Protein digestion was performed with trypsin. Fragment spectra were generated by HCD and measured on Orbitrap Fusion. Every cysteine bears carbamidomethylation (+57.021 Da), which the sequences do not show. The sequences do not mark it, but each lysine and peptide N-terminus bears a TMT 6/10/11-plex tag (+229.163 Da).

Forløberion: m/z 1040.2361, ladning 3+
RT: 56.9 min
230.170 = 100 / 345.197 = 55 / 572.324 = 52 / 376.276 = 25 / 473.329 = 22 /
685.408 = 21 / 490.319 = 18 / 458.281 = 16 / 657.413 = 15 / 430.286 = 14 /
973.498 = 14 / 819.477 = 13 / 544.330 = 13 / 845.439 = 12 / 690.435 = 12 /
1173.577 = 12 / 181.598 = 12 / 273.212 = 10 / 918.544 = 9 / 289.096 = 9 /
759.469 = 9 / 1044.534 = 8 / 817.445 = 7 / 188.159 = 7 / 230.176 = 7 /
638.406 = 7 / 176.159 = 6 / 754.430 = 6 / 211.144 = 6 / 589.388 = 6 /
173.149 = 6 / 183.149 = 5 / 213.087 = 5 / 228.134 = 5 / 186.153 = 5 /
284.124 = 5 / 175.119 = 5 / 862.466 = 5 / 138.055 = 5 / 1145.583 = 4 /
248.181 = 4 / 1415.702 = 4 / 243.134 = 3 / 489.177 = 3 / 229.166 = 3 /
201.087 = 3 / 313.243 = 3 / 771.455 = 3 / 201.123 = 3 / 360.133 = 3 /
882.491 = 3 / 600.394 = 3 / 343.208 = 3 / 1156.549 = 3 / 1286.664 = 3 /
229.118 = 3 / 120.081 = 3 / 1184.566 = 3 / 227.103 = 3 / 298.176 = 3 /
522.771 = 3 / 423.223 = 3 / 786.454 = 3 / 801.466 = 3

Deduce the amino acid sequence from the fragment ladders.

In neutral form, the 3+ precursor at m/z 1040.2361 has a mass of 3117.686 Da.

With water plus a proton (19.018) as the starting point, the y ladder from the C-terminus reads:
y1 376.276: +357.258 = K(+229.16)
y2 490.319: +114.043 = N
y3 589.388: +99.069 = V
y4 690.435: +101.047 = T
y5 819.477: +129.042 = E
y6 918.544: +99.067 = V
The whole peptide (MH+) lies 2200.15 above the last y ion, matching a stretch that the mass alone does not identify

b series, read from the N-terminus, beginning at a proton (1.007):
b1 345.197: +344.190 = D with the terminal +229.16
b2 458.281: +113.084 = L/I
b3 572.324: +114.043 = N
b4 685.408: +113.084 = L/I
b5 845.439: +160.031 = C(+57.02)
b6 973.498: +128.059 = Q
b7 1044.534: +71.036 = A
b8 1173.577: +129.043 = E
b9 1286.664: +113.087 = L/I
b10 1415.702: +129.038 = E

b 1415.702 plus y 918.544 differs from the neutral mass plus two protons by 785.46 = a stretch that the mass alone does not identify

Result: DLNLCQAELE<gap 785.46>VETVNK, incomplete where a mass is shown. Any L could be I.

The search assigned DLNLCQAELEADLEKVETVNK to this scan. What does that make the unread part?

785.46 Da is ADLEK(+229.16), whose residues add up to 785.449.
Its calculated mass is 3117.684 Da, and the precursor gives 3117.686.

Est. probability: 0.99
Matched peaks: 201.09 internal AE; 201.12 internal TV; 228.13 internal LN; 229.12 internal DL; 230.17 intact tag; 243.13 internal EL; 289.10 internal CQ; 345.20 b1; 360.13 internal CQA; 376.28 y1; 430.29 a2; 458.28 b2; 489.18 internal CQAE; 490.32 y2; 544.33 a3; 572.32 b3; 589.39 y3; 600.39 internal LEK; 638.41 y7^2+; 657.41 a4; 685.41 b4; 690.44 y4; 759.47 y9^2+; 801.47 y5-H2O; 817.45 a5; 819.48 y5; 845.44 b5; 918.54 y6; 973.50 b6; 1044.53 b7; 1145.58 a8; 1156.55 b8-NH3; 1173.58 b8; 1286.66 b9; 1415.70 b10